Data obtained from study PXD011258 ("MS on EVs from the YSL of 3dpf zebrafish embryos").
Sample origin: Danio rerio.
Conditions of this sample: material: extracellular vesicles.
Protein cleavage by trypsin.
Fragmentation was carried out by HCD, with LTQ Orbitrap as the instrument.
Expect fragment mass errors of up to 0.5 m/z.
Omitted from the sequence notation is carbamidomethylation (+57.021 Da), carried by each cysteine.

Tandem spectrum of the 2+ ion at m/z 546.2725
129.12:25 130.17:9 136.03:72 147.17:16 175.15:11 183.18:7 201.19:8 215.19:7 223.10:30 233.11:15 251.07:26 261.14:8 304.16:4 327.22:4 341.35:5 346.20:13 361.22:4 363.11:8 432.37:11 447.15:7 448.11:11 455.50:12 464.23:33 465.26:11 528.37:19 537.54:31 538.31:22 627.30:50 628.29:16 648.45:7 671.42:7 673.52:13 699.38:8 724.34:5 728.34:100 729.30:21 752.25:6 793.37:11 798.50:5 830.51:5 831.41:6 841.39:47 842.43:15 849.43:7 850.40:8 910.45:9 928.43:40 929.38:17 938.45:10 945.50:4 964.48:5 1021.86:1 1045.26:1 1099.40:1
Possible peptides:
1. YSLTYTSTR (prob. 0.99)
Calculated monoisotopic mass: 1090.5295 Da; Precursor error: +0.9 ppm; Share of listed intensity explained: 55%; Backbone bonds with an ion: 7 of 8; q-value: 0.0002; Taxon: Danio rerio
Explained peaks:
y1	175.15
a2	223.10
b2-18	233.11
b2	251.07
b3-18 or y3-17	346.20
y3	363.11
y4	464.23
parent-18^2	537.54
y5	627.30
b5	628.29
y6	728.34
b7-18	798.50
y7	841.39
y7 13C	842.43
y8-18	910.45
y8	928.43
y8 13C	929.38